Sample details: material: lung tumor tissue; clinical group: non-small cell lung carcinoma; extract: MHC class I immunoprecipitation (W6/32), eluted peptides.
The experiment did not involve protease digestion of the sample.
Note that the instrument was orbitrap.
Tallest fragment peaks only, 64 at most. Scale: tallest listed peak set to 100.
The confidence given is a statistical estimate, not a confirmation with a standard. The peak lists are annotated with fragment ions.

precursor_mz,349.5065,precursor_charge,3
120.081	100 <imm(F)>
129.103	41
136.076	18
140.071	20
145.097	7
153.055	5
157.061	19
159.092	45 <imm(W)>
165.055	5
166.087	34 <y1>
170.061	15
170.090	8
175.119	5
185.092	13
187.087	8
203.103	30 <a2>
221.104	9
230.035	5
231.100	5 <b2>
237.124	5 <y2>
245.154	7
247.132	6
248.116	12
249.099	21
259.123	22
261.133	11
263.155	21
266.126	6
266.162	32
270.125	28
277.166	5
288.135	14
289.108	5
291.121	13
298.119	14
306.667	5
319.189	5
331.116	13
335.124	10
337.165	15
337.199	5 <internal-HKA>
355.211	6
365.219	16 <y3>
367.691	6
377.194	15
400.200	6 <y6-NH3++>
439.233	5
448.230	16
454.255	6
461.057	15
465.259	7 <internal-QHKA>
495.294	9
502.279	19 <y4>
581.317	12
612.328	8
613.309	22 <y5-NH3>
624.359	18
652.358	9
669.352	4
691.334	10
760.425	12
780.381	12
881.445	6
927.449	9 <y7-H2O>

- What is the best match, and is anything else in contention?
  TEWQHKAF
Match confidence: 99%

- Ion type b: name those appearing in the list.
  b2.

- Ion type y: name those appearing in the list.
  y1, y2, y3 and y4.

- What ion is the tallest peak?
  The signal at m/z 120.081 corresponds to imm(F), namely the immonium ion of phenylalanine.

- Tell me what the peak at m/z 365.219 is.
  The signal at m/z 365.219 is annotated y3: the last 3 residues (KAF), charge 1+.